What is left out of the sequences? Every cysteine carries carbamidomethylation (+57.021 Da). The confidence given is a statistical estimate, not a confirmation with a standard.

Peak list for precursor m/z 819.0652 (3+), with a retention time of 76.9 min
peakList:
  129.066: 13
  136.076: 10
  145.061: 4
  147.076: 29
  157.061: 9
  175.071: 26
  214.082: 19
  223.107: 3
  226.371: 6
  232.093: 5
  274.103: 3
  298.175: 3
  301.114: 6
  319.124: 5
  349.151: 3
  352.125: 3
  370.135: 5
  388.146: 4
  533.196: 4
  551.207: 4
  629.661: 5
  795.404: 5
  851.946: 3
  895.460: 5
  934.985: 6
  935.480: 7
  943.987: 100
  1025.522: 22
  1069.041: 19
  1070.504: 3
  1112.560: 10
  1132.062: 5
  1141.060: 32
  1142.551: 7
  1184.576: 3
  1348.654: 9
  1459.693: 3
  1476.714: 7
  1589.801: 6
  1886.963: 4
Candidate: none found
Measured neutral mass: 2454.174 Da

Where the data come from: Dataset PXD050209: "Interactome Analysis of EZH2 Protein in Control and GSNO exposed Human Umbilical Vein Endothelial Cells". The sample is from Homo sapiens. Experimental condition: strain: HUVEC; material: endothelial cell lysate; extract: EZH2 immunoprecipitate. Protease used: trypsin. Instrument = Orbitrap Exploris 240; fragmentation = HCD.